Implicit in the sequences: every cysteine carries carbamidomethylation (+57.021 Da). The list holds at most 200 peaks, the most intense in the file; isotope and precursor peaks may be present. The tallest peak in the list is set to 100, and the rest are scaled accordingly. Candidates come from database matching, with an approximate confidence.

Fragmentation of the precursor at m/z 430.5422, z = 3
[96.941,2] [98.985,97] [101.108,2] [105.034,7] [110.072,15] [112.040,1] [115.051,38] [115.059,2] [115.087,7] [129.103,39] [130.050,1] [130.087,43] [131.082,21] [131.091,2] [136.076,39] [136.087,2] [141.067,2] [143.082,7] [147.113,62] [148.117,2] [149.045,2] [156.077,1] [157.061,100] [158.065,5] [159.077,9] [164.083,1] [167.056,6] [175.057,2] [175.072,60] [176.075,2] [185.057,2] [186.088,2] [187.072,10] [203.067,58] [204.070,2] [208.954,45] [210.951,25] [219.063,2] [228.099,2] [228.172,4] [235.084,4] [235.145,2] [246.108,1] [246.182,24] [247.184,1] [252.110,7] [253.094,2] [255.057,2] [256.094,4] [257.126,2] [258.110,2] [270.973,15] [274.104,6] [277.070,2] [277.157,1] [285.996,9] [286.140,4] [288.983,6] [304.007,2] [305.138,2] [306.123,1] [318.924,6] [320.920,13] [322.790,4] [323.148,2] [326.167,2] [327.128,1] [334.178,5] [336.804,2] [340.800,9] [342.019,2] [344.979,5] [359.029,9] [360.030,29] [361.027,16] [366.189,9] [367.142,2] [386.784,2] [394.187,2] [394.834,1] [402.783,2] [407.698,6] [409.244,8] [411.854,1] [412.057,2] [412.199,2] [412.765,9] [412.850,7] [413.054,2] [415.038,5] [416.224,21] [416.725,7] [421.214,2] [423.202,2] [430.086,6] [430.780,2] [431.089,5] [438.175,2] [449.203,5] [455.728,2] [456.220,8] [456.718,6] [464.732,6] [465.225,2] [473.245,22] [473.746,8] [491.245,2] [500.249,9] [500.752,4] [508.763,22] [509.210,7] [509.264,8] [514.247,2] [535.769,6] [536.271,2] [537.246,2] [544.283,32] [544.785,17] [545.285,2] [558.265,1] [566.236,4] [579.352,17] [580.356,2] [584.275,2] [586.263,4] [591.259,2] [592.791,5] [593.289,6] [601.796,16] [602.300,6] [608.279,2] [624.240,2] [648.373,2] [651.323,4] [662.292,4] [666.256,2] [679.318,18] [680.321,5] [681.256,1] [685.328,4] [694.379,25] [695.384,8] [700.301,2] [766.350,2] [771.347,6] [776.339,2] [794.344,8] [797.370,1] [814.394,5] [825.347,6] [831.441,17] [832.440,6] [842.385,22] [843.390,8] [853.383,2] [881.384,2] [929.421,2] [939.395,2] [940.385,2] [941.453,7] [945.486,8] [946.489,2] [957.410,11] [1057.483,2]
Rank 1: SDAANHN[Deamidated]GLYVK [confident, 99%]
Modified residues: deamidation on N7 | Mass error: -0.0 ppm | Intensity explained: 50% | Cleavages seen: 10 of 11 | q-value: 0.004 | Observed mass: 1288.605 Da
What each peak is: 147.11 = y1, 246.18 = y2, 409.24 = y3, 579.35 = y5, 694.38 = y6, 831.44 = y7, 416.22 = y7^2, 945.49 = y8, 473.25 = y8^2, 508.76 = y9^2, 544.28 = y10^2, 601.80 = y11^2, 203.07 = b2, 274.10 = b3, 881.38 = b9, 129.10 = y1-H2O, 130.09 = y1-NH3, 228.17 = y2-H2O, 464.73 = y8-NH3^2, 500.25 = y9-NH3^2, 535.77 = y10-NH3^2, 592.79 = y11-H2O^2, 185.06 = b2-H2O, 256.09 = b3-H2O, 327.13 = b4-H2O, 175.07 = a2, 246.11 = a3, 853.38 = a9, 115.09 = internal AA-CO, 143.08 = internal AA, 159.08 = internal DA-CO, 186.09 = internal AN, 187.07 = internal DA, 252.11 = internal NH, 253.09 = internal HN[Deamidated], 257.13 = internal AAN, 258.11 = internal DAA, 277.16 = internal LY, 286.14 = internal N[Deamidated]GL, 323.15 = internal ANH, 334.18 = internal GLY, 394.19 = internal AANH, 423.20 = internal HN[Deamidated]GL, 438.18 = internal ANHN[Deamidated], 449.20 = internal N[Deamidated]GLY, 101.11 = imm. K, 110.07 = imm. H, 136.08 = imm. Y, 131.09 = y1-NH3 M+1, 148.12 = y1 M+1, 176.08 = a2 M+1, 204.07 = b2 M+1, 247.18 = y2 M+1, 416.73 = y7^2 M+1, 473.75 = y8^2 M+1, 500.75 = y9-NH3^2 M+1, 509.26 = y9^2 M+1, 536.27 = y10-NH3^2 M+1, 544.79 = y10^2 M+1, 545.29 = y10^2 M+2, 580.36 = y5 M+1, 593.29 = y11-H2O^2 M+1, 602.30 = y11^2 M+1, 695.38 = y6 M+1, 832.44 = y7 M+1, 946.49 = y8 M+1

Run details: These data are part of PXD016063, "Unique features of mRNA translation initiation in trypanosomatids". Species in the dataset: Leishmania tarentolae and Trypanosoma cruzi strain CL Brener. The peptides come from proteins digested with trypsin. Mass spectrometer: Q Exactive.